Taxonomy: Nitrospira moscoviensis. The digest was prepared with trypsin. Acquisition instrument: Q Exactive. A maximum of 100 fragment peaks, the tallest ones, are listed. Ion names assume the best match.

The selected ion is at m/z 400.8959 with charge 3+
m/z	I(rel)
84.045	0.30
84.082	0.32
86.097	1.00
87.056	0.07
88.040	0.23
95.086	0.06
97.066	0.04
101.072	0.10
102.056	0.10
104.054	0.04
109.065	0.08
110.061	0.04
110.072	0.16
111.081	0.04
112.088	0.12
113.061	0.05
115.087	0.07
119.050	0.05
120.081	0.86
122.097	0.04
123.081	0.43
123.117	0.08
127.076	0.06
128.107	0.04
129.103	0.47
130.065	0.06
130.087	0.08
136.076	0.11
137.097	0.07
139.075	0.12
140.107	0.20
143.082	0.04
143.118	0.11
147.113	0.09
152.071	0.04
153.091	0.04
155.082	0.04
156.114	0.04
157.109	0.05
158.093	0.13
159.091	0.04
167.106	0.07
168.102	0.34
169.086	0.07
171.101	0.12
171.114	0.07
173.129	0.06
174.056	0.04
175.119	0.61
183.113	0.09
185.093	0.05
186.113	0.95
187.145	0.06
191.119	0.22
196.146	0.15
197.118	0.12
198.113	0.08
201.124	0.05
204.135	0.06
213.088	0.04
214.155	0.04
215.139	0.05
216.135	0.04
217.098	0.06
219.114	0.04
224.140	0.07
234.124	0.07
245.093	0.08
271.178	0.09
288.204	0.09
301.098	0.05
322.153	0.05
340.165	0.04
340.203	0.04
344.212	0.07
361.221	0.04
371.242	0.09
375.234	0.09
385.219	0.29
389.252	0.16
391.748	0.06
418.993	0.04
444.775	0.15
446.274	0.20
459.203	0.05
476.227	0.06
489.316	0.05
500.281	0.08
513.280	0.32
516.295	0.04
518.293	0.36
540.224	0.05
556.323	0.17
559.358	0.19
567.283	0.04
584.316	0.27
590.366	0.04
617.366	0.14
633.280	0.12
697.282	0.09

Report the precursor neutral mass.
Using (m/z − 1.00728) × 3, the mass is 1199.666 Da.

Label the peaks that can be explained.
175.12 [y1], 288.20 [y2], 389.25 [y3], 518.29 [y4], 617.37 [y5], 385.22 [b3], 513.28 [b4], 584.32 [b5], 157.11 [y1-H2O], 158.09 [y1-NH3], 271.18 [y2-NH3], 371.24 [y3-H2O], 500.28 [y4-H2O], 556.32 [a5], 84.05 [imm(E-H2O)], 86.10 [imm(L/I)], 88.04 [imm(D)], 101.07 [imm(Q)], 102.06 [imm(E)], 112.09 [imm(R-NH3)]

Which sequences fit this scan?
RIDQAVETLR - very high, 99%